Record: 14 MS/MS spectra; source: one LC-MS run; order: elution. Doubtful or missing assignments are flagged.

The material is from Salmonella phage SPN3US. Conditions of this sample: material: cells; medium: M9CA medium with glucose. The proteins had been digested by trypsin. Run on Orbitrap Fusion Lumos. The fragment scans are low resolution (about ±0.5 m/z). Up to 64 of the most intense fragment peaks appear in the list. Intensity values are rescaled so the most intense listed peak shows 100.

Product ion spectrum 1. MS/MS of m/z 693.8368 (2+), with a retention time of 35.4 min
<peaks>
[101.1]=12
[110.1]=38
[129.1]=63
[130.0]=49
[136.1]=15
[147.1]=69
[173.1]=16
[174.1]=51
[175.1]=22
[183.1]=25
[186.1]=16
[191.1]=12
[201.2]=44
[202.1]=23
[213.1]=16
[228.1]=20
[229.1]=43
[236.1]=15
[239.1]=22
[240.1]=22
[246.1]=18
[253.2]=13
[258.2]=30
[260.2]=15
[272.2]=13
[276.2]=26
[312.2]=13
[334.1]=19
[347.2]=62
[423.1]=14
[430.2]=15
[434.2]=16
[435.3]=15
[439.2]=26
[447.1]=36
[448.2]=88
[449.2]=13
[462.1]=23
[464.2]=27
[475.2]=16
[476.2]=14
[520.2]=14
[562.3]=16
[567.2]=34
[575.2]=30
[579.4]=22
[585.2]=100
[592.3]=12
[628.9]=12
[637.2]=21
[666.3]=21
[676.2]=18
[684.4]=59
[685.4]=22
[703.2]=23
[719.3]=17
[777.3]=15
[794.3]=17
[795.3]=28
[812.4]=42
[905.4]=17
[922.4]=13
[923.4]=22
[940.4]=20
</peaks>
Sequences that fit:
* LDW(diox)QQVHTAEK (0.90)
Annotation: 110.1: imm. H, 129.1: y(1)-18, 147.1: y(1), 201.2: a(2), 229.1: b(2), 258.2: y(2)-18, 276.2: y(2), 347.2: y(3), 430.2: y(4)-18 or b(3)-17, 447.1: b(3), 448.2: y(4), 449.2: y(4) M+1, 575.2: b(4), 585.2: y(5), 637.2: y(10)^2, 666.3: y(6)-18, 684.4: y(6), 685.4: y(6) M+1, 703.2: b(5), 812.4: y(7), 922.4: y(8)-18 or b(7)-17, 923.4: y(8)-17, 940.4: y(8)

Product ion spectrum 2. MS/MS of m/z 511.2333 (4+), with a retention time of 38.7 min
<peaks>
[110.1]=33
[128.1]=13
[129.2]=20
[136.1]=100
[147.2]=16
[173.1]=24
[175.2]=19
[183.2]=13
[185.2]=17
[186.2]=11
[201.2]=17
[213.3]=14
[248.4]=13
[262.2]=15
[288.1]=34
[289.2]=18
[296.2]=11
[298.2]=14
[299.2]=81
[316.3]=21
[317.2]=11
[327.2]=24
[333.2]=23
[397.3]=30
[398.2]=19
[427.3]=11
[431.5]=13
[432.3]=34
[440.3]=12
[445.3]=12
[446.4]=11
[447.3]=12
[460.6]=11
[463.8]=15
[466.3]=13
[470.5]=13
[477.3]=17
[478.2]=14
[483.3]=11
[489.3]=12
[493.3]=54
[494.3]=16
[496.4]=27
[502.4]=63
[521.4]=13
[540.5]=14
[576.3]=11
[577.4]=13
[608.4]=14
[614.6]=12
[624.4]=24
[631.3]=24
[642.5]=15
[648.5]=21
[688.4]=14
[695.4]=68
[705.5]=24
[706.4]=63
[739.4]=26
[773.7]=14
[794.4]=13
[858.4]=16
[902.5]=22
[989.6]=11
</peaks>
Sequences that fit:
* VTASHTTAM(ox)HSYN(deam)GAYASR (0.98)
Annotation: 110.1: imm. H, 136.1: imm. Y, 173.1: a(2), 175.2: y(1), 183.2: b(2)-18, 201.2: b(2), 262.2: y(2), 299.2: b(6)^2, 316.3: y(3)-17, 333.2: y(3), 496.4: y(4) or b(5), 624.4: y(6), 739.4: y(7), 902.5: y(8), 989.6: y(9)

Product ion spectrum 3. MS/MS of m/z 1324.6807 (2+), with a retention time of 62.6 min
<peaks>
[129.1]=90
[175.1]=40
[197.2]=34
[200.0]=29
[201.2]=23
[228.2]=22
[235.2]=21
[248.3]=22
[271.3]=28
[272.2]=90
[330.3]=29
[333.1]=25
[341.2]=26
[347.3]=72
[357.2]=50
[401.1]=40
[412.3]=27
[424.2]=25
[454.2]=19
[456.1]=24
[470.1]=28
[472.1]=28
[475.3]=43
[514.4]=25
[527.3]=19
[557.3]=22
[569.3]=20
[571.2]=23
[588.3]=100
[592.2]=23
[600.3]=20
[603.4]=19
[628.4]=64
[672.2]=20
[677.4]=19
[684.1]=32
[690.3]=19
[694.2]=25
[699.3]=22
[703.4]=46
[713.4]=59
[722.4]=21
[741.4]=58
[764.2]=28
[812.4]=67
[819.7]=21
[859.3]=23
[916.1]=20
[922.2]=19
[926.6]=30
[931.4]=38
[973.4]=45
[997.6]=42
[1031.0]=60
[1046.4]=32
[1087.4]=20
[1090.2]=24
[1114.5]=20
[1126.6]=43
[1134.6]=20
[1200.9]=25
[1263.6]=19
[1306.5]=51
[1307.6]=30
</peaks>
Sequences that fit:
* KVLESAIANAEHND(-h2o)GADIDDLKVTK (0.50)
* KVLESAIANAEHNDGAD(-h2o)IDDLKVTK (0.35)
* something unlisted (0.15)
Too few site-determining ions to place the modification firmly.
Annotation for the leading candidate: 129.1: y(1)-18, 200.0: a(2), 228.2: b(2), 248.3: y(2), 330.3: y(3)-17, 341.2: b(3), 347.3: y(3), 470.1: b(4), 475.3: y(4), 557.3: b(5), 588.3: y(5), 600.3: a(6), 628.4: b(6), 703.4: y(6), 713.4: a(7), 741.4: b(7), 812.4: b(8), 916.1: b(18)^2, 926.6: b(9), 931.4: y(8), 997.6: b(10), 1031.0: b(20)^2, 1046.4: y(9), 1090.2: y(21)^2, 1126.6: b(11), 1263.6: b(12)

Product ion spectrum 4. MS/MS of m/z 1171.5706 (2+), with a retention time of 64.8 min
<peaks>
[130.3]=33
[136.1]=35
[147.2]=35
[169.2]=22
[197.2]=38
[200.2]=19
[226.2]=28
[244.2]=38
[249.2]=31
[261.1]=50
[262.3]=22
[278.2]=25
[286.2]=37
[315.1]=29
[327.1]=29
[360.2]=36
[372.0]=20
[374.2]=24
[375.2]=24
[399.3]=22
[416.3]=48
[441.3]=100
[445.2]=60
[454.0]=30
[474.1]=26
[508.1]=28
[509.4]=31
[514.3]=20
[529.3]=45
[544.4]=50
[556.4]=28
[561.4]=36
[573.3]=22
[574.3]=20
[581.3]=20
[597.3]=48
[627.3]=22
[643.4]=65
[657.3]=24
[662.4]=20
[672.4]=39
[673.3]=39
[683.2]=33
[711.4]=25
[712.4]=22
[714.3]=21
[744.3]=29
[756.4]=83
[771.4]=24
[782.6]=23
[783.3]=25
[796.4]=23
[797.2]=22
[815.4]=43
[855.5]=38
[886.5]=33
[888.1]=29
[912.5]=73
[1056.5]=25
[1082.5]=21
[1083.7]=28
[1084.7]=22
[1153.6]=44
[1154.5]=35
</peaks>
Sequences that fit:
* EEQAQSAAVAAAQDRTSAAFYR picked at isotope +1 (0.50)
* something unlisted (0.50)
Annotation: 136.1: imm. Y, 441.3: b(4)-17, 556.4: y(4), 627.3: y(5), 643.4: y(11)^2, 714.3: y(6), 744.3: b(7), 815.4: y(7) or b(8), 1056.5: b(11)

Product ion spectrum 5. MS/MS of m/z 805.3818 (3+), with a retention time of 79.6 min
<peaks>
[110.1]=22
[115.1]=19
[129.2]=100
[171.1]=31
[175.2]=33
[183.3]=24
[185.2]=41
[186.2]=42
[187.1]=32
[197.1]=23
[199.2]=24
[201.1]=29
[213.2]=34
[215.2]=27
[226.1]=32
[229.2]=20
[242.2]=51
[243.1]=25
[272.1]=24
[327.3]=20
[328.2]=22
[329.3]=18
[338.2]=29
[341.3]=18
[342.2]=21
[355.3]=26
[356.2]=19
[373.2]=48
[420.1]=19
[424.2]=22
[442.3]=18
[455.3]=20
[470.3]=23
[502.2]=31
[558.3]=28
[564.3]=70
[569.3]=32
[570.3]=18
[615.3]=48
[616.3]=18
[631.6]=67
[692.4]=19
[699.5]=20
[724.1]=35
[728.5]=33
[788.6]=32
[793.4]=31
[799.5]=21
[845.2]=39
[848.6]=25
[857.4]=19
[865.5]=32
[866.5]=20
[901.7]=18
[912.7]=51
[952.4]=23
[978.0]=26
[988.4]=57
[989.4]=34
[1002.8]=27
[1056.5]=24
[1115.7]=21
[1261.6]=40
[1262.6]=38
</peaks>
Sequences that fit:
* TSAEALQQAIDDNFW(diox)KPEYR (0.25)
* something unlisted (0.75)
Annotation: 171.1: b(2)-18, 175.2: y(1), 242.2: b(3)-18, 338.2: y(2), 564.3: y(4), 692.4: y(5), 793.4: y(12)^2, 799.5: precursor-18^3, 848.6: y(13)-18^2, 857.4: y(13)^2, 978.0: y(15)^2

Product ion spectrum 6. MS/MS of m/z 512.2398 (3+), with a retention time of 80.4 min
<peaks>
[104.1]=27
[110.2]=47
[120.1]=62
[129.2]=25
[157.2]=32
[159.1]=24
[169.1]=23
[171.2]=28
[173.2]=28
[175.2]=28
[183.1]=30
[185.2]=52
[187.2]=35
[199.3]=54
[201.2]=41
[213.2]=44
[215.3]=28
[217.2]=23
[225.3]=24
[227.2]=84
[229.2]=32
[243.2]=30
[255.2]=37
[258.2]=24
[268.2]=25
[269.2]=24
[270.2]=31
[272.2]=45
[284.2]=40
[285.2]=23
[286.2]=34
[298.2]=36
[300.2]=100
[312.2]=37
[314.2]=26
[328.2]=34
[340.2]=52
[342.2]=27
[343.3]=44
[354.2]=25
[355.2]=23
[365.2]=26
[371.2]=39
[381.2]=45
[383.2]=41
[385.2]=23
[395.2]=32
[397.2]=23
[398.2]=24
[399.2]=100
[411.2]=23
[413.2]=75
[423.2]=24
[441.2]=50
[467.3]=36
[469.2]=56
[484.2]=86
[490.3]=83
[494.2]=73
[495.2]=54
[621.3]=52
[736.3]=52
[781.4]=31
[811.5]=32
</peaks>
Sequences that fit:
* (+26)-EAIEGC(cam)LDMFAPR (0.75)
* something unlisted (0.25)
Annotation: 104.1: imm. M, 120.1: imm. F, 175.2: y(1), 227.2: b(2), 272.2: y(2), 312.2: a(3), 340.2: b(3), 343.3: y(3), 469.2: b(4), 490.3: y(4), 621.3: y(5), 736.3: y(6)

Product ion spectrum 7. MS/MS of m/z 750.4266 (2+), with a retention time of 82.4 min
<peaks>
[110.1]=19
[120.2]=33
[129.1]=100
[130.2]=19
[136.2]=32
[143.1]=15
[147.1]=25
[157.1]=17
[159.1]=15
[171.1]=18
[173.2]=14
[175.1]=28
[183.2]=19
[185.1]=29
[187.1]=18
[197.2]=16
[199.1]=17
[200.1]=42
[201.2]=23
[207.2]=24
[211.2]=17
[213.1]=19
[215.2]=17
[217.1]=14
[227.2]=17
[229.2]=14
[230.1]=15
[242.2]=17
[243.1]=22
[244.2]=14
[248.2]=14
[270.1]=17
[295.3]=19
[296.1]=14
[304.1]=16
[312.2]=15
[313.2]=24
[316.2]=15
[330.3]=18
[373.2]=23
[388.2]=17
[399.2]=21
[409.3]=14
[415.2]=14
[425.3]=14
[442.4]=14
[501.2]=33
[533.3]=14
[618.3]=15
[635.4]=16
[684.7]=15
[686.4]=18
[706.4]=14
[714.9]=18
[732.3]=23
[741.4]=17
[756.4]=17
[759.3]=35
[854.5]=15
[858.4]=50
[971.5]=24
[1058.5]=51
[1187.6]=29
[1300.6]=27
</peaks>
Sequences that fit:
* AKLESLVE(me)DLVNR (0.80)
* AKLESLVED(me)LVNR (0.10)
Too few site-determining ions to place the modification firmly.
Annotation for the leading candidate: 157.1: y(1)-18, 175.1: y(1), 200.1: b(2), 313.2: b(3), 388.2: y(3), 425.3: b(4)-17, 501.2: y(4), 714.9: y(12)^2, 759.3: y(6), 858.4: y(7), 971.5: y(8), 1058.5: y(9), 1187.6: y(10), 1300.6: y(11)

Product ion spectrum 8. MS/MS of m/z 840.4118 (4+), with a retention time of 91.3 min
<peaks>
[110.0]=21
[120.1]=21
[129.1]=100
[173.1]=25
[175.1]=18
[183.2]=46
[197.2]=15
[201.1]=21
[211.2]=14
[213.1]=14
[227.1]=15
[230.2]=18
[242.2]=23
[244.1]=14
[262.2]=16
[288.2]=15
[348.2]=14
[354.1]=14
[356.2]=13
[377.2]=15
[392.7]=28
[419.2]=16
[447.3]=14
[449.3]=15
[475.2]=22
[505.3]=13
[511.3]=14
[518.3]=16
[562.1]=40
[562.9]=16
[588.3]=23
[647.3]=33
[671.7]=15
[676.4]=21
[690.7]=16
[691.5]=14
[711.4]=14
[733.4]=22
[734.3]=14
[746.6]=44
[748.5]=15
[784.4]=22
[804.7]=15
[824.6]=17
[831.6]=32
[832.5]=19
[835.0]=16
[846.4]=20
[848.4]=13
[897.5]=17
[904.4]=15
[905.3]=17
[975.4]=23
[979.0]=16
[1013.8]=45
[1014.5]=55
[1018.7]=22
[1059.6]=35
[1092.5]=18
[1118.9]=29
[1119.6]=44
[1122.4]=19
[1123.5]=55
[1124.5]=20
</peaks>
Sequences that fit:
* LKNDFDLEM(ox)PIAEW(diox)LDKEPELHEETLR (0.85)
* something unlisted (0.15)
Annotation: 110.0: imm. H, 120.1: imm. F, 175.1: y(1), 242.2: b(2), 288.2: y(2), 356.2: b(3), 392.7: y(6)^2, 449.3: y(7)^2, 518.3: y(4), 562.1: b(9)^2 or y(9)^2, 647.3: y(5), 733.4: b(6), 746.6: y(18)^3, 748.5: y(12)^2, 784.4: y(6), 846.4: b(7), 897.5: y(7), 975.4: b(8), 979.0: y(15)^2, 1013.8: y(16)^2, 1118.9: b(18)^2 or y(18)^2, 1122.4: b(9), 1123.5: y(9), 1124.5: y(9) M+1

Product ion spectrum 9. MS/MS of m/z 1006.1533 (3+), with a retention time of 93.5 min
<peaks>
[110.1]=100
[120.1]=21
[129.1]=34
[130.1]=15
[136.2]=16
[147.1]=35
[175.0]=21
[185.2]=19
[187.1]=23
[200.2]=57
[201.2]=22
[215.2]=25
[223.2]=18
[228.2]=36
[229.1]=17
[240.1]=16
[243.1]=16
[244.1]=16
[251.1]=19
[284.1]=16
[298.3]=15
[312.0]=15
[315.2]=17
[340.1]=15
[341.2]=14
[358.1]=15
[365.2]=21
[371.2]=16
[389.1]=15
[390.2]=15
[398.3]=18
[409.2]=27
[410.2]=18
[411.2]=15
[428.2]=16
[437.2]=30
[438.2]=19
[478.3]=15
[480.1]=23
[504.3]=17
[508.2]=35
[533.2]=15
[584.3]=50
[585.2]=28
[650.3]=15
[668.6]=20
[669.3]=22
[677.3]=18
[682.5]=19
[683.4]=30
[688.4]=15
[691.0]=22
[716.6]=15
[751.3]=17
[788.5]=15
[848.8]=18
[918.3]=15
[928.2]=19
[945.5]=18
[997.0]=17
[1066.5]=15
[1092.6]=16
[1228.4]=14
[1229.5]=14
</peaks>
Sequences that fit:
* GELHAIDM(ox)DMNHIPDAAMTIATTALFAK picked at isotope +2 (0.20)
* GELHAIDMDMNHIPDAAM(ox)TIATTALFAK picked at isotope +2 (0.15)
* GELHAIDMDM(ox)NHIPDAAMTIATTALFAK picked at isotope +2 (0.05)
* something unlisted (0.60)
Too few site-determining ions to place the modification firmly.
Annotation for the leading candidate: 110.1: imm. H, 120.1: imm. F, 129.1: y(1)-18, 147.1: y(1), 187.1: b(2), 200.2: y(2)-18, 365.2: y(3), 409.2: a(4), 437.2: b(4), 478.3: y(4), 508.2: b(5), 584.3: y(11)^2, 650.3: y(6), 691.0: b(12)^2, 751.3: y(7), 1066.5: y(20)^2

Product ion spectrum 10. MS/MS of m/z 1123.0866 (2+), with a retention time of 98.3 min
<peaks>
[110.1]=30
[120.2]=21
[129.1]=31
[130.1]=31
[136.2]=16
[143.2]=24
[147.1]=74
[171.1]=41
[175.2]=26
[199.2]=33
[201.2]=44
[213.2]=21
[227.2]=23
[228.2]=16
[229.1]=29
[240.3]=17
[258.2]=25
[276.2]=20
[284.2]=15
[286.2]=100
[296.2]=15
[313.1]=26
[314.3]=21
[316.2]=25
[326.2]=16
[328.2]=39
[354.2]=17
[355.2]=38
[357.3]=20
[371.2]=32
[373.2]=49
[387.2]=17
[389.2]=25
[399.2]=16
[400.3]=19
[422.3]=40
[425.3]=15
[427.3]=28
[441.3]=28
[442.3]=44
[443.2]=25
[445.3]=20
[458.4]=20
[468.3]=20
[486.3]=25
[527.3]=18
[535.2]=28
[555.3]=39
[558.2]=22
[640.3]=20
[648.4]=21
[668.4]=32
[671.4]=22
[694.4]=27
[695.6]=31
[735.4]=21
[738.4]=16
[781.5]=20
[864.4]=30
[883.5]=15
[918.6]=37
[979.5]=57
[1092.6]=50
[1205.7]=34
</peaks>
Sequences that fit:
* GLDLSPTNELLIDESLIGW(diox)K (0.85)
* something unlisted (0.15)
Annotation: 129.1: y(1)-18, 130.1: y(1)-17, 143.2: a(2), 147.1: y(1), 171.1: b(2), 258.2: a(3), 286.2: b(3), 399.2: b(4), 422.3: y(3), 458.4: a(5), 468.3: b(5)-18, 486.3: b(5), 535.2: y(4), 648.4: y(5), 735.4: y(6), 781.5: b(8)-17 or y(13)^2, 864.4: y(7), 979.5: y(8), 1092.6: y(9), 1205.7: y(10)

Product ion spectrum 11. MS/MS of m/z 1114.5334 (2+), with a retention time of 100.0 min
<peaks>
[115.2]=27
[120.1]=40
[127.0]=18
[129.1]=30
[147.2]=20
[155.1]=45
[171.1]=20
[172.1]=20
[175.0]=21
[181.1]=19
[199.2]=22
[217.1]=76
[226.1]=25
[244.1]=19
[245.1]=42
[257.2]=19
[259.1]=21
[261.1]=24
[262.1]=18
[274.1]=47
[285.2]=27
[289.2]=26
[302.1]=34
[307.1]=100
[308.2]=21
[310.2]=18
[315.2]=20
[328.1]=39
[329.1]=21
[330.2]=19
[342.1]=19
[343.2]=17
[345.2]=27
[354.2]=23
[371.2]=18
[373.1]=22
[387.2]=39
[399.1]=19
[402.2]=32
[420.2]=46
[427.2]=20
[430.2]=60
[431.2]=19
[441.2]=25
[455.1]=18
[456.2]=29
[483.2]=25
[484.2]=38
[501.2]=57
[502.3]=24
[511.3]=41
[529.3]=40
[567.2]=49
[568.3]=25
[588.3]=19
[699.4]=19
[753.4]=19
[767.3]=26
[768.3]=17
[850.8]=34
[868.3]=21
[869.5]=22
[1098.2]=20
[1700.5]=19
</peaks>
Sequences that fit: no confident match

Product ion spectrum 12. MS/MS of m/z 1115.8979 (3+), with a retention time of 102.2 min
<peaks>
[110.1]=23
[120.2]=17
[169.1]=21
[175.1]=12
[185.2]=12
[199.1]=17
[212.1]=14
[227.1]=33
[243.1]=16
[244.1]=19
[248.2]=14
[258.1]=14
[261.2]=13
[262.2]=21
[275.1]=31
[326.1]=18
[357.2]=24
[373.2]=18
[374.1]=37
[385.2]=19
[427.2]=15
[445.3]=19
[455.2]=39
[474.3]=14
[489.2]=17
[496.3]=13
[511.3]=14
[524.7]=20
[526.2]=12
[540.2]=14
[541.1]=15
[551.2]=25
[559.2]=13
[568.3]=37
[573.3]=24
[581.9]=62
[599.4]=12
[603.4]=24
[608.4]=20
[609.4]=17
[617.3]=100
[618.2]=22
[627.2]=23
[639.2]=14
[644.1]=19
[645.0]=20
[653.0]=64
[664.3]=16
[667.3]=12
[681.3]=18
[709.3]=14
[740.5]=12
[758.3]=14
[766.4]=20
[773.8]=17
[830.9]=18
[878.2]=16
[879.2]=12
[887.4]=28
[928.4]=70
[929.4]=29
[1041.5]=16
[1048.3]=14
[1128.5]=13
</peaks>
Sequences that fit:
* HHQTYVNN(-nh3)ANAALENLPEFASLPVEELITK (0.35)
* HHQTYVN(-nh3)NANAALENLPEFASLPVEELITK (0.35)
* something unlisted (0.30)
Too few site-determining ions to place the modification firmly.
Annotation for the leading candidate: 110.1: imm. H, 120.2: imm. F, 248.2: y(2), 275.1: b(2), 385.2: b(3)-18, 474.3: y(4), 489.2: b(8)^2, 524.7: b(9)^2, 581.9: b(10)^2, 603.4: y(5), 617.3: b(11)^2, 653.0: b(12)^2, 667.3: b(5), 709.3: b(13)^2, 766.4: b(6), 773.8: b(14)^2, 830.9: b(15)^2, 887.4: b(16)^2, 928.4: y(8), 929.4: y(8) M+1, 1041.5: y(9), 1048.3: b(9) or y(19)-18^2, 1128.5: y(10)

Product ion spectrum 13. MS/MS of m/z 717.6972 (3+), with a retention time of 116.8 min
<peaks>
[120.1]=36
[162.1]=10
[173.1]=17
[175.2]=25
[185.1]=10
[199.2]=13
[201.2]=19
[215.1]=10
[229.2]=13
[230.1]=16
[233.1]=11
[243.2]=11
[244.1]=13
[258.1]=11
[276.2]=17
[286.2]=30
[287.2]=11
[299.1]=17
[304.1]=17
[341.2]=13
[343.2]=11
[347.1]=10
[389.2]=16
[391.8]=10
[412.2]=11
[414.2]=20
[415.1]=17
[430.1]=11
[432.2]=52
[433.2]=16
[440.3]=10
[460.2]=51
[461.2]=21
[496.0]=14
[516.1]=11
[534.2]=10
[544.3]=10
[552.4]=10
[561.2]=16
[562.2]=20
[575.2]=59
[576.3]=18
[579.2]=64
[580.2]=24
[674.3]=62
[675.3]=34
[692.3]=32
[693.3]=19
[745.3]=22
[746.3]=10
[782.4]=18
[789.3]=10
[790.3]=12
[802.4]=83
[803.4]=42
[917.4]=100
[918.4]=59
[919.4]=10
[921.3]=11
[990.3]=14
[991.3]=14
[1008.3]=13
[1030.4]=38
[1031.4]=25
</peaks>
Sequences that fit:
* (ac)-FNQFINDSLLDGAVDALTR (0.35)
* something unlisted (0.65)
Annotation: 120.1: imm. F, 162.1: a(1), 175.2: y(1), 258.1: y(2)-18, 276.2: y(2), 304.1: b(2), 389.2: y(3), 432.2: b(3), 433.2: b(3) M+1, 460.2: y(4), 461.2: y(4) M+1, 552.4: b(9)-18^2, 561.2: b(9)^2 or b(4)-18, 562.2: b(4)-17, 575.2: y(5), 576.3: y(5) M+1, 579.2: b(4), 580.2: b(4) M+1, 674.3: y(6), 692.3: b(5), 693.3: b(5) M+1, 745.3: y(7), 746.3: y(7) M+1, 789.3: b(6)-17 or b(14)^2, 802.4: y(8), 803.4: y(8) M+1, 917.4: y(9), 918.4: y(9) M+1, 921.3: b(7), 990.3: b(8)-18, 1008.3: b(8), 1030.4: y(10), 1031.4: y(10) M+1

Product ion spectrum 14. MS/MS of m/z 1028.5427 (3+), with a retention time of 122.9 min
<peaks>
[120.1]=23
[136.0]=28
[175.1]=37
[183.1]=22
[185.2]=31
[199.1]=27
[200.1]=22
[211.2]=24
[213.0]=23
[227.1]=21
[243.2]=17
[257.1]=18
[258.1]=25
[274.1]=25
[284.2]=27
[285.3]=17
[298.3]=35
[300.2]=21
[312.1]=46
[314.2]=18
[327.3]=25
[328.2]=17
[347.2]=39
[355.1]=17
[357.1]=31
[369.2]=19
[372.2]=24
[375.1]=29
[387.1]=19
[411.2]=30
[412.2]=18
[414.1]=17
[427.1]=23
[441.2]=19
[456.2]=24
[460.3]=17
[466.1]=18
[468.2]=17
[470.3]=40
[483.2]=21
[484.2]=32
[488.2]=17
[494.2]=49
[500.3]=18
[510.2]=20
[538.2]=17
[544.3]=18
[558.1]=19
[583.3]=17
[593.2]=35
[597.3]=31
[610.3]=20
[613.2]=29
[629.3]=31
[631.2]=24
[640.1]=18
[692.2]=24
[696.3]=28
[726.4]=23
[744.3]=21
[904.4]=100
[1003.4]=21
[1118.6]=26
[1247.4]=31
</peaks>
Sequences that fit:
* DTGTIE(me)IVAPLSGEIVNIEDVPDVVFAEK (0.40)
* something unlisted (0.60)
Annotation: 120.1: imm. F, 199.1: b(2)-18, 258.1: y(2)-18, 274.1: b(3), 347.2: y(3), 357.1: b(4)-18, 375.1: b(4), 488.2: b(5), 494.2: y(4), 593.2: y(5), 613.2: b(6)-18, 631.2: b(6), 692.2: y(6), 726.4: b(7)-18, 744.3: b(7), 904.4: y(8), 1003.4: y(9), 1118.6: y(10), 1247.4: y(11)